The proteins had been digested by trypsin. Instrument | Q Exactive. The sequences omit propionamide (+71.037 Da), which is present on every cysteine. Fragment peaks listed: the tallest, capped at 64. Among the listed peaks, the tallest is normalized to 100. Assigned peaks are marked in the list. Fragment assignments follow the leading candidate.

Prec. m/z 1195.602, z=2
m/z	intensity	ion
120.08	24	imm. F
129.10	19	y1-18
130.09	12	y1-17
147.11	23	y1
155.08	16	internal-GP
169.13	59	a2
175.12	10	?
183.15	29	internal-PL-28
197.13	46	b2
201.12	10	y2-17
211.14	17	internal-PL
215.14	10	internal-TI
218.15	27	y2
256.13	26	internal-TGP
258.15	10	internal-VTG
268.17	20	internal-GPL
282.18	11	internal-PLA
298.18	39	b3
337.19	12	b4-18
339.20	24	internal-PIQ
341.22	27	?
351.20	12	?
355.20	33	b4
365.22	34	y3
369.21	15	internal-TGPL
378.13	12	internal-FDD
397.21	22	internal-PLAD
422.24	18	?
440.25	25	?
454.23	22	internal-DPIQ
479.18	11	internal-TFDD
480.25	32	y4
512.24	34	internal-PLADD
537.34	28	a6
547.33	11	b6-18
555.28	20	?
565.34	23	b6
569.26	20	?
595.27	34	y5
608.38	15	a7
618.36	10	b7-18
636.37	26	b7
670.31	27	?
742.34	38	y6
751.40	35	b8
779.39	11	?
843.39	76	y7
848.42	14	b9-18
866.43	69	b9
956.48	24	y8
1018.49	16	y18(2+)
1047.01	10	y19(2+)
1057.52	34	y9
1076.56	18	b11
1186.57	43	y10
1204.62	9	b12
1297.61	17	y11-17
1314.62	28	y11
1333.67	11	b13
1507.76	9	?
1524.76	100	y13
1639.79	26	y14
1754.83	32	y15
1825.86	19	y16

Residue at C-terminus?
Lysine, K.

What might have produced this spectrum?
PVTGPLADDPIQETITFDDFAK
ID confidence: 99%

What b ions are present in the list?
b2, b3, b4, b6, b7, b8, b9, b11, b12 and b13.

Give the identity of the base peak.
m/z 1524.76 corresponds to y13, i.e. the last 13 residues (PIQETITFDDFAK), charge 1+.

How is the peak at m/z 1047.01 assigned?
At m/z 1047.01: y19(2+), corresponding to the last 19 residues (GPLADDPIQETITFDDFAK), charge 2+.

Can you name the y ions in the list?
y1, y2, y3, y4, y5, y6, y7, y8, y9, y10, y11, y13, y14, y15, y16, y18 and y19.